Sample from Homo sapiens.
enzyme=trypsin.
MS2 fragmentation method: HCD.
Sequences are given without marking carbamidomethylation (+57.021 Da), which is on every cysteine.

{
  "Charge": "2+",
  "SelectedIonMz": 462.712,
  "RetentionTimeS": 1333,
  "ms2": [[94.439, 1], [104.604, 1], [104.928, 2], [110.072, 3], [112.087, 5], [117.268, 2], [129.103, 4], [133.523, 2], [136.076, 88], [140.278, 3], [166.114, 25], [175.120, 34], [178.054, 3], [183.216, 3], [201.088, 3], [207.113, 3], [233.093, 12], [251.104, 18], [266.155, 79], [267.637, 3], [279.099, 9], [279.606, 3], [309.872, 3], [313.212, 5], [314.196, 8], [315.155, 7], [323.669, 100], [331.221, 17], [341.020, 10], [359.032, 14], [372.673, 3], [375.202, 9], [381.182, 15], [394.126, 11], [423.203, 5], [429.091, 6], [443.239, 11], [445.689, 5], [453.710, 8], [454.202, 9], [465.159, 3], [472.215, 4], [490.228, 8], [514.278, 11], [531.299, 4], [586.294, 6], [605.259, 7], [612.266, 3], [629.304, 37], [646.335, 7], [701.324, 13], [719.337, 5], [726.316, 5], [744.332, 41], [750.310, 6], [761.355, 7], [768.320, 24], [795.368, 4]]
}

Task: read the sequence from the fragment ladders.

At charge 2+, a precursor m/z of 462.712 gives a neutral mass of 923.409 Da.

In the y series, reading runs from the C-terminus and begins at water plus a proton (19.018):
y1 175.120: +156.102 = R
y2 331.221: +156.101 = R
y4 531.299: +200.078 = a gap consistent with A + E
y5 646.335: +115.036 = D
y6 761.355: +115.020 = D
How far from the last y ion to MH+? 163.06 = Y

b-ion series, N-terminus onward, starting at 1.007 (a proton):
b2 279.099: +278.092 = a gap consistent with D + Y, or F + M, or M + M(+15.99)
b3 394.126: +115.027 = D
b4 465.159: +71.033 = A
b6 750.310: +285.151 = a gap consistent with E + R, or V + W
What is left from the last b ion to MH+ less water: 156.10 = R

The complement of y 331.221 lies 129.04 from b 465.159: E

Calculated mass 923.410 Da; matched peptide YDDAERR.

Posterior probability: 0.99
What each peak is:
m/z 112.087: imm R-NH3
m/z 136.076: imm Y
m/z 175.120: y1
m/z 201.088: int(AE)
m/z 251.104: a2
m/z 266.155: y4++
m/z 279.099: b2
m/z 313.212: y2-H2O
m/z 314.196: y2-NH3
m/z 315.155: y5-NH3++
m/z 323.669: y5++
m/z 331.221: y2
m/z 372.673: y6-NH3++
m/z 381.182: y6++
m/z 394.126: b3
m/z 443.239: y3-NH3
m/z 453.710: prec-H2O++
m/z 454.202: prec-NH3++
m/z 465.159: b4
m/z 472.215: int(DAER)
m/z 514.278: y4-NH3
m/z 531.299: y4
m/z 629.304: y5-NH3
m/z 646.335: y5
m/z 744.332: y6-NH3
m/z 750.310: b6
m/z 761.355: y6